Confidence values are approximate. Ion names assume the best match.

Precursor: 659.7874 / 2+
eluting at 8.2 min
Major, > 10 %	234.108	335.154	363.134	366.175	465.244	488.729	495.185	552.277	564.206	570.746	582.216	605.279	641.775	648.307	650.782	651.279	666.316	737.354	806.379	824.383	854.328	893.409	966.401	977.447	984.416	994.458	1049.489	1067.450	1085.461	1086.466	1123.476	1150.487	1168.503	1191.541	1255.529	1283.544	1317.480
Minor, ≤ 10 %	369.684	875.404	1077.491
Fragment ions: y2 234.108 | y3 335.154 | C[Carbamidomethyl]TT internal 363.134 | b3 366.175 | b4 465.244 | y4 495.185 | b5 552.277 | y5-H2O 564.206 | y5 582.216 | b6-H2O 648.307 | prec-H2O^2 650.782 | prec-NH3^2 651.279 | b6 666.316 | b7 737.354 | b8-H2O 806.379 | b8 824.383 | y8 854.328 | b9-H2O 966.401 | b9 984.416 | b10-H2O 1067.450 | b10 1085.461 | b11-H2O 1168.503
Sequences that fit:
* HDIVSNASC[Carbamidomethyl]TTN: 0.99
Mods: carbamidomethylation on C9
Elemental formula: C51H83N17O22S
Calculated monoisotopic mass: 1317.5619 Da
Precursor mass error: -1.3 ppm
Backbone bonds with an ion: 8 of 11
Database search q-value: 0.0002
Protein match: Glyceraldehyde-3-phosphate dehydrogenase (Amuc_1417, B2UKW7)
Protein positions: 143-154
Species: Akkermansia muciniphila
Precursor neutral mass: 1317.560 Da
Order not shown by the fragments: H1-I3, T11-N12

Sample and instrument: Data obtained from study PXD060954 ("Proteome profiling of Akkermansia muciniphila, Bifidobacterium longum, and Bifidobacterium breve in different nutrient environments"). The biological source of the sample is Akkermansia muciniphila ATCC BAA-835. Sample conditions: strain: ATCC BAA-835; treatment: monoculture; medium: BHI base medium; material: cell pellet; time: 24 h. The digestion used trypsin. Spectra were acquired on timsTOF Pro.